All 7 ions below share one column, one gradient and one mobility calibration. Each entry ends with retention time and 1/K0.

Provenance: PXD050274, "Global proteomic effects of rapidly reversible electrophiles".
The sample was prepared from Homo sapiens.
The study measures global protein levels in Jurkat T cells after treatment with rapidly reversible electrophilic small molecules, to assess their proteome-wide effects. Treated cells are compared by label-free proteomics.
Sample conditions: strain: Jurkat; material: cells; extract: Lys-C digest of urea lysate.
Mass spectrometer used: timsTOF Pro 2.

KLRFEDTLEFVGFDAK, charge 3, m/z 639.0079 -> 1/K0 0.877, RT 38.3 min
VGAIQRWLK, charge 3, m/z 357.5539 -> 1/K0 0.712, RT 28.1 min
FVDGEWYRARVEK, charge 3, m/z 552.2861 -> 1/K0 0.831, RT 25.8 min
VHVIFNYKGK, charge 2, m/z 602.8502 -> 1/K0 0.955, RT 22.5 min
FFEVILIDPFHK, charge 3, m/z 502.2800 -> 1/K0 0.820, RT 47.0 min
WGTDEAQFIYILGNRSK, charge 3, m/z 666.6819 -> 1/K0 0.950, RT 40.4 min
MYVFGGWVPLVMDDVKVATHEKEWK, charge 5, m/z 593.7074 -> 1/K0 0.870, RT 47.2 min